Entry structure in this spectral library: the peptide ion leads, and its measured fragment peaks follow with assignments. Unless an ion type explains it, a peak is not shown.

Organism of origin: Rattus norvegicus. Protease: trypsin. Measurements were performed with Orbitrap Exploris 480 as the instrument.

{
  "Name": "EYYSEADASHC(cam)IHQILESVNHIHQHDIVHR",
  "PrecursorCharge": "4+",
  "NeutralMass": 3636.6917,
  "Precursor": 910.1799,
  "mass": [136.076, 175.119, 265.118, 293.113, 355.235, 438.165, 524.330, 776.418, 860.938, 904.475, 1029.529, 1041.532, 1154.605, 1291.674, 1574.805, 1591.814, 1833.942, 1947.039, 2075.082, 2212.142, 2325.237, 2485.260, 2622.319, 2709.339, 2780.384, 2895.429, 2966.438, 3095.486, 3182.542, 3345.589],
  "ab": [100, 35, 69, 38, 16, 8, 20, 15, 16, 32, 10, 32, 14, 9, 12, 14, 13, 18, 13, 9, 9, 11, 9, 11, 16, 20, 22, 17, 40, 15],
  "annotation": ["Y immonium", "y1", "a2", "b2", "int(QIL)", "b3-H2O", "y4", "y6", "y14++", "y7", "y17-NH3++", "y8", "y9", "y10", "y13-NH3", "y13", "y15", "y16", "y17", "y18", "y19", "y20", "y21", "y22", "y23", "y24", "y25", "y26", "y27", "y28"]
}
Match confidence: almost certain, 99%

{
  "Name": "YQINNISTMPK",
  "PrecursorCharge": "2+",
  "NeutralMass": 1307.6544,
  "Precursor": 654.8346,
  "mass": [129.102, 136.076, 147.113, 244.166, 264.135, 292.129, 342.178, 375.206, 405.215, 476.252, 563.286, 676.371, 790.414, 904.456, 1017.541, 1128.572],
  "ab": [48, 100, 15, 32, 2, 39, 7, 7, 3, 4, 13, 5, 6, 19, 23, 5],
  "annotation": ["y1-H2O", "Y immonium", "y1", "y2", "a2", "b2", "int(INN)", "y3", "b3", "y4", "y5", "y6", "y7", "y8", "y9", "y10-NH3"]
}
Match confidence: almost certain, 99%

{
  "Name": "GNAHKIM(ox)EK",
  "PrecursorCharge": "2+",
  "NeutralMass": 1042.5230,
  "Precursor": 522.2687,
  "mass": [129.102, 147.113, 172.072, 258.145, 352.173, 380.168, 423.191, 490.270, 508.265, 536.275, 600.372, 621.348, 664.371, 801.430, 808.466],
  "ab": [100, 24, 23, 13, 9, 11, 8, 36, 9, 12, 8, 9, 13, 8, 8],
  "annotation": ["y1-H2O", "y1", "b2", "y2-H2O", "a4", "b4", "y3", "precursor-CH4SO++", "b5", "y4", "y5-CH4SO", "b6", "y5", "y6", "y7-CH4SO"]
}
Match confidence: almost certain, 99%